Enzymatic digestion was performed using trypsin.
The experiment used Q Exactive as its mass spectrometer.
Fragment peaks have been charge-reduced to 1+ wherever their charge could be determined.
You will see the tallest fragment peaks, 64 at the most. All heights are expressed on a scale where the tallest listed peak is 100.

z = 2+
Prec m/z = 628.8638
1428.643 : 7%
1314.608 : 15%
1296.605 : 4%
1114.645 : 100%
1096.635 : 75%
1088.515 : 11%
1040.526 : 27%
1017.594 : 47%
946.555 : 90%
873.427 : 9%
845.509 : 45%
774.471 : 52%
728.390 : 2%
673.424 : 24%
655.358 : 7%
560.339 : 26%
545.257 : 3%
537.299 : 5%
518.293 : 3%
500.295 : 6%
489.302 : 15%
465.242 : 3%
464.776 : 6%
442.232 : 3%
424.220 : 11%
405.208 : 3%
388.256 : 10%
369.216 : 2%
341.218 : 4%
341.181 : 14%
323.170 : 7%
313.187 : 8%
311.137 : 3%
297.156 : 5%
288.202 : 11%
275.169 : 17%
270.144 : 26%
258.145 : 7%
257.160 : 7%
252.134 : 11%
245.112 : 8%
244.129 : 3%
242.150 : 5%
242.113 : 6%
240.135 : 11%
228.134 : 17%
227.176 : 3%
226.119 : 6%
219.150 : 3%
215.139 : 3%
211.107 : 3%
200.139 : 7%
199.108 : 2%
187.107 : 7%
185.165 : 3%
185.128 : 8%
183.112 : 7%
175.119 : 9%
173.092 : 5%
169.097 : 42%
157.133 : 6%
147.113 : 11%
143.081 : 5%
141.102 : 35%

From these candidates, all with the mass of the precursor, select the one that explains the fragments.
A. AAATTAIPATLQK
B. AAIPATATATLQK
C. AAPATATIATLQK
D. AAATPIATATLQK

The answer is C, AAPATATIATLQK.

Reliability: firm
Identified fragments: y1 = 147.11, y2 = 275.17, y3 = 388.26, y4 = 489.30, y5 = 560.34, y6 = 673.42, y7 = 774.47, y8 = 845.51, y9 = 946.56, y10 = 1017.59, y11 = 1114.65, b2 = 143.08, b3 = 240.14, y2-H2O = 257.16, y2-NH3 = 258.15, y9-H2O 2+ = 464.78, y10-H2O 2+ = 500.30, y11-H2O = 1096.64, b6-H2O = 465.24, int(AP-CO) = 141.10, int(IA-CO) = 157.13, int(AP) = 169.10, int(AT) = 173.09, int(IA) = 185.13, int(TI) = 215.14, int(ATA-H2O) = 226.12, int(LQ) = 242.15, int(ATA) = 244.13, int(PAT-H2O) = 252.13, int(PAT) = 270.14, int(APAT) = 341.18, int(PATAT) = 442.23